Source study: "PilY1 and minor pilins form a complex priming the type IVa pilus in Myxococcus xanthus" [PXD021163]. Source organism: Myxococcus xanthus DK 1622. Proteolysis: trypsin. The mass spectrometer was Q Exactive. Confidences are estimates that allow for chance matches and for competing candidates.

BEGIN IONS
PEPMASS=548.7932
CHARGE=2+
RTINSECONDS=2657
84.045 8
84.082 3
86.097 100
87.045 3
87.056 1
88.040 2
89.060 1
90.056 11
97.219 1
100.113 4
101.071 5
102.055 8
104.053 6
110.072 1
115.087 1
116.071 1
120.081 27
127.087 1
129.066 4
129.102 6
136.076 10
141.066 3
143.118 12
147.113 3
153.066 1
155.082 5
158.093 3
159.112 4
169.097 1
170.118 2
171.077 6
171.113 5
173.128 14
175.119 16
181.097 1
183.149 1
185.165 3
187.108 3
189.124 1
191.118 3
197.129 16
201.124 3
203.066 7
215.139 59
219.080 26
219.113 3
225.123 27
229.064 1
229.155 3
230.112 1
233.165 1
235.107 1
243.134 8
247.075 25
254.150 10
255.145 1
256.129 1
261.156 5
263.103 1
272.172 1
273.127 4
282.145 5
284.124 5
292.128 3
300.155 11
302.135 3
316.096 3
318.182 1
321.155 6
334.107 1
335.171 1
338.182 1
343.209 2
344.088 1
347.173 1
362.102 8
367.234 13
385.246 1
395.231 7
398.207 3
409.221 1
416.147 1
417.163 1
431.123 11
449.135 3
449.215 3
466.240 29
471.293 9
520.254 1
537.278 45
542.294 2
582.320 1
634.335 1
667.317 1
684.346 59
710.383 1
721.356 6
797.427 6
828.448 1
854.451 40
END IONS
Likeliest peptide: ELGLFAGAYR
Estimated probability: 0.99
Backbone bonds with an ion: 8 of 9
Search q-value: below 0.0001
Measured neutral mass: 1095.572 Da
Residues whose order the peaks leave open: E1-L2
Fragment ions:
- 175.119: y1
- 338.182: y2
- 409.221: y3
- 466.240: y4
- 537.278: y5
- 684.346: y6
- 797.427: y7
- 854.451: y8
- 243.134: b2
- 300.155: b3
- 158.093: y1-17
- 321.155: y2-17
- 449.215: y4-17
- 520.254: y5-17
- 667.317: y6-17
- 225.123: b2-18
- 282.145: b3-18
- 395.231: b4-18
- 542.294: b5-18
- 102.055: a1
- 215.139: a2
- 101.071: int AG-28
- 129.066: int AG
- 143.118: int LG-28
- 171.113: int LG
- 191.118: int FA-28
- 219.113: int FA
- 235.107: int AY
- 292.128: int GAY
- 318.182: int GLF
- 347.173: int FAGA
- 84.045: E-18 immonium
- 86.097: L/I immonium
- 120.081: F immonium
- 136.076: Y immonium